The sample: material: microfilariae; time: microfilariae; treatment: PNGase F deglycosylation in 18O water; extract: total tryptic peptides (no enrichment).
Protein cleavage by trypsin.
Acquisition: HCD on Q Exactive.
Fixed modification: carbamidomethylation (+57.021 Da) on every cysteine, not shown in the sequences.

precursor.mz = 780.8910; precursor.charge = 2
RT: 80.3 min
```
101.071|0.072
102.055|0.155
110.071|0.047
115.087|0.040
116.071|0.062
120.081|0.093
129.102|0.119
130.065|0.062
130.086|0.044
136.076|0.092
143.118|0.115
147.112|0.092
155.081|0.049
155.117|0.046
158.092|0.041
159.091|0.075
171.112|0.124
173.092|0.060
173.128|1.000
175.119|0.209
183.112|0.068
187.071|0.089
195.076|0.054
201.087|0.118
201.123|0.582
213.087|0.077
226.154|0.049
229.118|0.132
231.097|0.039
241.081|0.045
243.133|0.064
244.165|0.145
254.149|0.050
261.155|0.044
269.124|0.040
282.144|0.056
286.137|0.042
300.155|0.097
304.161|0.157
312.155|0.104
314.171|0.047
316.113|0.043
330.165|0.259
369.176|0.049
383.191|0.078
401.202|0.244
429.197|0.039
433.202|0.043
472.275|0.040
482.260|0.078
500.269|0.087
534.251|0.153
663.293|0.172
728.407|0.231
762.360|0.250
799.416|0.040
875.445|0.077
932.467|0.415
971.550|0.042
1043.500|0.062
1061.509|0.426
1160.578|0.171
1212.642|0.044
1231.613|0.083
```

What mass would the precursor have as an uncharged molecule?
1559.767 Da = 2 × (m/z − 1.00728).

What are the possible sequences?
1. SLEAVEGLVETEER, 99%

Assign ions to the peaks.
102.055	immonium E
143.118	internal AV-CO
158.092	y1-NH3
171.112	internal AV
173.092	internal EA-CO
173.128	a2
175.119	y1
183.112	b2-H2O
187.071	internal EG
201.087	internal EA
201.123	b2
213.087	internal ET-H2O
229.118	internal VE
231.097	internal ET
243.133	internal LE
282.144	internal EAV-H2O
286.137	internal VEG
300.155	internal EAV
304.161	y2
312.155	b3-H2O
314.171	internal LEA
330.165	b3
383.191	b4-H2O
401.202	b4
429.197	internal EAVE
433.202	y3
472.275	a5
482.260	b5-H2O
500.269	b5
534.251	y4
663.293	y5
762.360	y6
799.416	b8
875.445	y7
932.467	y8
1043.500	y9-H2O
1061.509	y9
1160.578	y10
1231.613	y11

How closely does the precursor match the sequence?
Error in ppm: -0.3 (calculated m/z 780.8912).